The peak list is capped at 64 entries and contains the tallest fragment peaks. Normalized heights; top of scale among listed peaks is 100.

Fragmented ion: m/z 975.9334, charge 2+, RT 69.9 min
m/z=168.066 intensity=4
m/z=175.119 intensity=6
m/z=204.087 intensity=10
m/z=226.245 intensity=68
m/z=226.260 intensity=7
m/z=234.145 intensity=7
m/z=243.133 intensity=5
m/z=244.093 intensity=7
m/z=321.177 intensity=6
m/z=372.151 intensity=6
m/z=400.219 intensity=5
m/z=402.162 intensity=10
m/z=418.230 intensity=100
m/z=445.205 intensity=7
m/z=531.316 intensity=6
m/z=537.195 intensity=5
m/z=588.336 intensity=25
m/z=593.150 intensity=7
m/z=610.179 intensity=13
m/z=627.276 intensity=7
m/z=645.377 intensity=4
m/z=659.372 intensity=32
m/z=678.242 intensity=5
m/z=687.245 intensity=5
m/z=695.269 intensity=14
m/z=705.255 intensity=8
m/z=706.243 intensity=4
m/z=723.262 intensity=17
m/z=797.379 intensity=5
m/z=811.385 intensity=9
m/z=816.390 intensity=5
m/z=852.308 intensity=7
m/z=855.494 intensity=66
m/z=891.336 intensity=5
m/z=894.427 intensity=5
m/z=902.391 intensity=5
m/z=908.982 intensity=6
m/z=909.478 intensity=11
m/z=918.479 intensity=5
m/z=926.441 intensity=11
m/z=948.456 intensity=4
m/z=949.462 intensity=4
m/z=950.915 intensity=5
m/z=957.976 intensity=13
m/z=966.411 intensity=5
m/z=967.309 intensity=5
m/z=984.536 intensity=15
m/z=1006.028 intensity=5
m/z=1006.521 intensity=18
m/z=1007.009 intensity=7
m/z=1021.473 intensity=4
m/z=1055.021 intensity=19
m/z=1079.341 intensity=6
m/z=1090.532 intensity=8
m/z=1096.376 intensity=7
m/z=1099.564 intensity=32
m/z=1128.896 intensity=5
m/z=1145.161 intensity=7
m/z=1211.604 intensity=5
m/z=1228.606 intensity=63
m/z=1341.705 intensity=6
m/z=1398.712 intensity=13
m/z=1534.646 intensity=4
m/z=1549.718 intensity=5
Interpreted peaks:
mz,ion
234.15,y2+
321.18,y3+
418.23,y4+
531.32,y5+
588.34,y6+
659.37,y7+
855.49,y9+
984.54,y10+
1099.56,y11+
1228.61,y12+
1398.71,y14+
1549.72,y15+
402.16,b4+
610.18,b6+
723.26,b7+
852.31,b8+
1096.38,b10+
400.22,y4-H2O+
593.15,b6-NH3+
705.26,b7-H2O+
1079.34,b10-NH3+
695.27,a7+
243.13,int. IE
244.09,int. NE
Sequence: GTNEC[+47.9847]GIEDEPVAGLPSSK
Confidence in the match: 90%
Alternatives: none found
Mods: trioxidation on C5
Molecular formula: C78H127N21O35S
Precursor mass error: -0.1 ppm
Share of listed intensity explained: 59%
Measured neutral mass: 1949.852 Da
Order not fixed by the main ion series: G1-E4, P11-V12, S18-K19

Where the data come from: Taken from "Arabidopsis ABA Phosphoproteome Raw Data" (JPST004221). The sample derives from Arabidopsis thaliana. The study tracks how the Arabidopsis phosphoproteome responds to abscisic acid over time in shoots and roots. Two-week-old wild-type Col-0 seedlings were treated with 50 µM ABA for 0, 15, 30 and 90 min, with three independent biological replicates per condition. Sample conditions: strain: Col-0; genotype: wild type; material: root; treatment: abscisic acid (ABA); dose: 50 µM; time: 0 min; extract: phosphopeptide enrichment (HAMMOC). Proteins were cut into peptides with trypsin. Instrument and fragmentation method: Q Exactive, HCD.